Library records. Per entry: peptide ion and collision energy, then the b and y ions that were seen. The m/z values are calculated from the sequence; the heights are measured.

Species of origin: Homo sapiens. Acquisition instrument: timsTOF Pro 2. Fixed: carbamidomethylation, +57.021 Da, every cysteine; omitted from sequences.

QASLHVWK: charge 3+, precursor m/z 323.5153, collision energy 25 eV
-----
285.163   73.0 "y4^2+"
318.677   14.7 "b6^2+"
333.192   100.0 "y2"
341.705   45.4 "y5^2+"
385.221   68.1 "y6^2+"
420.740   59.5 "y7^2+"
432.261   60.1 "y3"
569.319   85.3 "y4"
682.404   51.5 "y5"
769.436   12.9 "y6"
-----

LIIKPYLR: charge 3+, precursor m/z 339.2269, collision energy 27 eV
-----
338.711   52.0 "y5^2+"
451.266   41.3 "y3"
548.319   100.0 "y4"
676.414   99.5 "y5"
789.498   45.1 "y6"
-----

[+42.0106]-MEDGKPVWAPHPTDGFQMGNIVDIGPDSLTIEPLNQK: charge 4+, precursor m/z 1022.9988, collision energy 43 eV
-----
599.351   50.9 "y5"
677.864   100.0 "y12^2+"
728.394   95.7 "y6"
841.478   29.3 "y7"
942.525   40.5 "y8"
968.438   77.6 "b17^2+"
985.445   37.9 "b8"
1062.469   86.2 "b19^2+"
1119.491   43.1 "b20^2+"
1225.567   72.4 "b22^2+"
1283.080   61.2 "b23^2+"
1339.623   56.9 "b24^2+"
1354.721   7.8 "y12"
1368.133   44.8 "b25^2+"
1411.743   44.8 "y13"
-----

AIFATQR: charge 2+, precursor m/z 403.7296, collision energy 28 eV
-----
303.178   40.5 "y2"
332.197   17.5 "b3"
404.225   25.7 "y3"
475.262   53.9 "y4"
622.331   100.0 "y5"
735.415   26.6 "y6"
-----

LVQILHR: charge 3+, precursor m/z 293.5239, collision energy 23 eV
-----
312.178   44.6 "y2"
383.240   47.9 "y6^2+"
425.262   44.6 "y3"
538.346   100.0 "y4"
666.405   75.1 "y5"
-----

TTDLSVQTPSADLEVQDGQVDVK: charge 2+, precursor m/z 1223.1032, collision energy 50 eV
-----
318.130   100.0 "b3"
645.357   48.9 "y6"
745.373   42.0 "b7"
760.384   35.1 "y7"
846.420   59.5 "b8"
888.442   54.2 "y8"
1116.553   58.8 "y10"
1557.764   6.9 "b15"
-----

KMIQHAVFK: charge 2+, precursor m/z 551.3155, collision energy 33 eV
-----
373.227   41.8 "b3"
464.287   45.1 "y4"
601.346   86.1 "y5"
638.344   63.9 "b5"
709.381   81.2 "b6"
729.404   72.9 "y6"
808.450   100.0 "b7"
842.488   83.6 "y7"
955.518   32.8 "b8"
973.529   17.2 "y8"
-----